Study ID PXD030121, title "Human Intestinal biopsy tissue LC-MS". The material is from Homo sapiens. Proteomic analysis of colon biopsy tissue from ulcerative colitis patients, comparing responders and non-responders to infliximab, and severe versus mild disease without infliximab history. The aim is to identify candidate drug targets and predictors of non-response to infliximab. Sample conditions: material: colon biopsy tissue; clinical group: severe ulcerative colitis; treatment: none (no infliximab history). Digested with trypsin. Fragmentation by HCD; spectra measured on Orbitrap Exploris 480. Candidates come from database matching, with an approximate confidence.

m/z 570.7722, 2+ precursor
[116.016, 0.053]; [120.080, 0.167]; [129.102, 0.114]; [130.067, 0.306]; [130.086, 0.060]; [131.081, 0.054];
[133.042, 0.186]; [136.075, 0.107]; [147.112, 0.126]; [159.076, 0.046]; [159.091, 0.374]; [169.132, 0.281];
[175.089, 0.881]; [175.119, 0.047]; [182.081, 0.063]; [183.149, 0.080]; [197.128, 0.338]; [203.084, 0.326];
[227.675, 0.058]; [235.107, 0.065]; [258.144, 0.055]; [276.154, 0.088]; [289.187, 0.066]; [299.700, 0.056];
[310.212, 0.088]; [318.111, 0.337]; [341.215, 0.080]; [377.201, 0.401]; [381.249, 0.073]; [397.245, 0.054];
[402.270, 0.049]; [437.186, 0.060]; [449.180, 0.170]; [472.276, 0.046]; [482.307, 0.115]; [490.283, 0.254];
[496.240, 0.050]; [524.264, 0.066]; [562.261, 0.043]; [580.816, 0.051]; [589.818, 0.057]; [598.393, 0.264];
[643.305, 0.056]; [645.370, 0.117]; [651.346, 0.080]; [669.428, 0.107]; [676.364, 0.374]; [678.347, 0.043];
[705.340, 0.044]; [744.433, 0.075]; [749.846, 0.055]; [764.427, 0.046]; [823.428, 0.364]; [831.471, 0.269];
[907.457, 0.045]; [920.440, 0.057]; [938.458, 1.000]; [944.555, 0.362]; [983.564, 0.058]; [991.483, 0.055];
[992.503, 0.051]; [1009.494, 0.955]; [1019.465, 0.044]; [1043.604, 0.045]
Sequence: MADFWLTEK
Estimated probability: 0.99
Calculated monoisotopic mass: 1139.5321 Da | Backbone bonds with an ion: 8 of 8 | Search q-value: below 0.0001 | From protein: Large ribosomal subunit protein bL17m (MRPL17, Q9NRX2) | Taxon: Homo sapiens | Order taken from the database: none
Fragment annotation: F immonium (120.080); y1-H2O (129.102); y1-NH3 (130.086); y1 (147.112); W immonium (159.091); a2 (175.089); b2 (203.084); y2-H2O (258.144); y2 (276.154); b3 (318.111); y3 (377.201); int. DFW (449.180); y4-H2O (472.276); y4 (490.283); y8-H2O^2 (496.240); p-NH3^2 (562.261); y5 (676.364); y6 (823.428); y7-H2O (920.440); y7 (938.458); y8-H2O (991.483); y8 (1009.494)